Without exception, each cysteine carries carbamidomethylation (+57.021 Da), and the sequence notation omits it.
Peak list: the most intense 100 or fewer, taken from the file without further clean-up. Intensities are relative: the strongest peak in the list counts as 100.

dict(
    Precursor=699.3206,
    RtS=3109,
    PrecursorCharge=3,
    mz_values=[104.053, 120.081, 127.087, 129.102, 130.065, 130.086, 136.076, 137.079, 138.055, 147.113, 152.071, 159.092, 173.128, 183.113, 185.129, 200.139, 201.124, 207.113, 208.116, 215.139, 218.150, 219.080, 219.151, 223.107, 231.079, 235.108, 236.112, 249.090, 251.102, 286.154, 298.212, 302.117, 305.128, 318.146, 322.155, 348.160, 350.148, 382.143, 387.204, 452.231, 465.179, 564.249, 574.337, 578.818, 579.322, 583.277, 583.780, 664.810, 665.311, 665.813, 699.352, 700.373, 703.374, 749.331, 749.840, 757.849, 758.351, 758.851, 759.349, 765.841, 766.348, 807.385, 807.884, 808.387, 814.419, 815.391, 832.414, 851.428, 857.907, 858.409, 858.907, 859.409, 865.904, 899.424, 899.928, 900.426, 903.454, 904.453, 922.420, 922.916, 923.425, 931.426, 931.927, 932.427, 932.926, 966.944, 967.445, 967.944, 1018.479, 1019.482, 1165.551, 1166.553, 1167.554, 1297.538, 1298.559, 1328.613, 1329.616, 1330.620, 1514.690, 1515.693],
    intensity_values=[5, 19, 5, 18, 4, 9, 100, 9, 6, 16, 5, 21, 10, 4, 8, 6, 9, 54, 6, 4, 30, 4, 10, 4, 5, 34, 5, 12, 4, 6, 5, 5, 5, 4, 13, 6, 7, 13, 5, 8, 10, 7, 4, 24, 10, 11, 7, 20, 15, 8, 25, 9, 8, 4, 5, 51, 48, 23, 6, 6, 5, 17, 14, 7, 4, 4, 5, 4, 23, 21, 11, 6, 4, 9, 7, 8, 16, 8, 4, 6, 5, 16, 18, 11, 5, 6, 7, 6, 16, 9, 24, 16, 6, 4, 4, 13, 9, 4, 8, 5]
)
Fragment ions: M immonium = 104.053 | F immonium = 120.081 | y1-H2O+ = 129.102 | y1-NH3+ = 130.086 | Y immonium = 136.076 | Y immonium iso1 = 137.079 | y1+ = 147.113 | W immonium = 159.092 | y2-H2O+ = 200.139 | y2-NH3+ = 201.124 | a2+ = 207.113 | a2+ iso1 = 208.116 | y2+ = 218.150 | internal-AM(ox) = 219.080 | internal-M(ox)T-H2O = 231.079 | b2+ = 235.108 | b2+ iso1 = 236.112 | internal-M(ox)T = 249.090 | internal-VW = 286.154 | b3-CH4SO+ = 318.146 | internal-WY-CO = 322.155 | internal-M(ox)TV = 348.160 | internal-WY = 350.148 | b3+ = 382.143 | internal-TVW = 387.204 | y8++ = 452.231 | b4-H2O+ = 465.179 | b5-H2O+ = 564.249 | y5+ = 574.337 | y10++ = 583.277 | y10++ iso1 = 583.780 | y11++ = 664.810 | y11++ iso1 = 665.311 | y11++ iso2 = 665.813 | y6+ = 703.374 | y12-NH3++ = 749.331 | y12-NH3++ iso1 = 749.840 | y12++ = 757.849 | y12++ iso1 = 758.351 | y12++ iso2 = 758.851 | y12++ iso3 = 759.349 | y13++ = 807.385 | y13++ iso1 = 807.884 | y13++ iso2 = 808.387 | y7-NH3+ = 815.391 | y7+ = 832.414 | y14++ = 857.907 | y14++ iso1 = 858.409 | y14++ iso2 = 858.907 | y14++ iso3 = 859.409 | y15-CH4SO++ = 899.424 | y15-CH4SO++ iso1 = 899.928 | y15-CH4SO++ iso2 = 900.426 | y8+ = 903.454 | y8+ iso1 = 904.453 | y15-H2O++ = 922.420 | y15-NH3++ = 922.916 | y15-NH3++ iso1 = 923.425 | y15++ = 931.426 | y15++ iso1 = 931.927 | y15++ iso2 = 932.427 | y15++ iso3 = 932.926 | y16++ = 966.944 | y16++ iso1 = 967.445 | y16++ iso2 = 967.944 | y9+ = 1018.479 | y9+ iso1 = 1019.482 | y10+ = 1165.551 | y10+ iso1 = 1166.553 | y10+ iso2 = 1167.554 | y11+ = 1328.613 | y11+ iso1 = 1329.616 | y11+ iso2 = 1330.620 | y12+ = 1514.690 | y12+ iso1 = 1515.693
Potential peptides: {"YAM(ox)TVWYFDAEERAEAK": 0.99}
Modifications: oxidation on M3
Chemical formula: C95H134N22O30S
Theoretical neutral mass: 2094.9357 Da
Error: +2.0 ppm
Matched intensity: 85%
Bond coverage: 14 of 16
Protein match: Prolyl hydroxylase EGLN3 (EGLN3, Q9H6Z9)
Organism: Homo sapiens
Neutral mass: 2094.940 Da

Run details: The specimen is from Homo sapiens. Protein cleavage by trypsin. Spectra were acquired by HCD fragmentation.